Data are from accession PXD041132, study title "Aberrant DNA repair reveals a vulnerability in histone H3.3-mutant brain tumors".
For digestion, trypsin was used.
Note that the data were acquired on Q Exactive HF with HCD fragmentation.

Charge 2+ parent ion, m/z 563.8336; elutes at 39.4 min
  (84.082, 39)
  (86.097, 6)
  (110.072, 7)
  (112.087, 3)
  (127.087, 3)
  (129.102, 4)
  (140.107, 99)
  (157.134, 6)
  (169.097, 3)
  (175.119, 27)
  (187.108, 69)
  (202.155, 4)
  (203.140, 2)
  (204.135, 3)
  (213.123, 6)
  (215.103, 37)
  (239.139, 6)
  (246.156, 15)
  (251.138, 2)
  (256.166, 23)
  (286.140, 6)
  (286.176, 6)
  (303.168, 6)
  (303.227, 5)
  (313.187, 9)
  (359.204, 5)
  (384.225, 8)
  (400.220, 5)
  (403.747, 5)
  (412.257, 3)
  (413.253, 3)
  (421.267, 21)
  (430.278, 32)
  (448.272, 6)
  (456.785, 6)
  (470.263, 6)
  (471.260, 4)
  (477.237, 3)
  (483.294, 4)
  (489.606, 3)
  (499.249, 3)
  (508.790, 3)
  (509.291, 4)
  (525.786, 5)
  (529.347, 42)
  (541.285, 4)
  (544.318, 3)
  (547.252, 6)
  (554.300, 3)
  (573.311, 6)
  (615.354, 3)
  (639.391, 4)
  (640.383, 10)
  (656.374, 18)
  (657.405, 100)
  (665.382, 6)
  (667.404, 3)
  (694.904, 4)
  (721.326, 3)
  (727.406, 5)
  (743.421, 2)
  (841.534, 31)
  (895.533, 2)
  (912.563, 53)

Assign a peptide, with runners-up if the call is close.
DVAK(prop)QVK(prop)AR - fairly confident

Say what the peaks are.
  112.087 immonium R-NH3
  175.119 y1
  187.108 a2
  215.103 b2
  246.156 y2
  256.166 int. AK(prop)
  286.140 b3
  313.187 int. K(prop)Q
  384.225 int. AK(prop)Q
  412.257 int. K(prop)QV
  413.253 y3-NH3
  421.267 y6++
  430.278 y3
  448.272 y7-NH3++
  456.785 y7++
  470.263 b4
  483.294 int. VAK(prop)Q
  529.347 y4
  640.383 y5-NH3
  657.405 y5
  841.534 y6
  895.533 y7-NH3
  912.563 y7

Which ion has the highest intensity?
m/z 657.405 represents y5, namely the last 5 residues (QVKAR), charge 1+.